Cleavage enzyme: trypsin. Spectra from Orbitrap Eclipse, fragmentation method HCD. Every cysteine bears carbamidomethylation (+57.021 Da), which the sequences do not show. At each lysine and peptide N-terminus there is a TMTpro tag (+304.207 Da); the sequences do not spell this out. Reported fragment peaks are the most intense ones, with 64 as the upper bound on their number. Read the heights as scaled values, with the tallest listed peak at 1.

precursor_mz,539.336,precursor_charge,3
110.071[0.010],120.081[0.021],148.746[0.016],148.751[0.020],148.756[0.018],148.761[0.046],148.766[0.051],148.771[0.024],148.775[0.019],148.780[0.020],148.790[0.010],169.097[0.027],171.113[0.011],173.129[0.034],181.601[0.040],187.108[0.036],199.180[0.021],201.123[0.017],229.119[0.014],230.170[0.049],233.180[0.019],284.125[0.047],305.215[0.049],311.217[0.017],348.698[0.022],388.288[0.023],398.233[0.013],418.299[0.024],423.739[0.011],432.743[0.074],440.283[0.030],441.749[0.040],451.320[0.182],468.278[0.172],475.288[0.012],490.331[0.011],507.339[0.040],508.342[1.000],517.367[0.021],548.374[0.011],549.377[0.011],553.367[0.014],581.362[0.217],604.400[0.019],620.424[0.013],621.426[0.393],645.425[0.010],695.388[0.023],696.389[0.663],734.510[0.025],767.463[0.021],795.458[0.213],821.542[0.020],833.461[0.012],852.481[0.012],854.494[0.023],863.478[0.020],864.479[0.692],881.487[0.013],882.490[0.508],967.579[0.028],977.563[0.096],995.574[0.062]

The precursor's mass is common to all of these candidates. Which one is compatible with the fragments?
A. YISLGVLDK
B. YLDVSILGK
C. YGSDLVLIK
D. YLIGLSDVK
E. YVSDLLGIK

Option B, YLDVSILGK. Matched b and y ions by option: 3 for A, 12 for B, 2 for C, 3 for D and 7 for E.

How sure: secure, 99%
Assigned peaks: 451.320 is y1+, 508.342 is y2+, 621.426 is y3+, 311.217 is y3++, 734.510 is y4+, 821.542 is y5+, 468.278 is b1+, 581.362 is b2+, 696.389 is b3+, 795.458 is b4+, 882.490 is b5+, 995.574 is b6+, 490.331 is y2-H2O+, 604.400 is y3-NH3+, 864.479 is b5-H2O+, 977.563 is b6-H2O+, 440.283 is a1+, 553.367 is a2+, 767.463 is a4+, 854.494 is a5+, 967.579 is a6+, 169.097 is int VS-H2O, 171.113 is int LG, 173.129 is int SI-CO, 187.108 is int VS, 201.123 is int SI, 229.119 is int LD, 305.215 is intact tag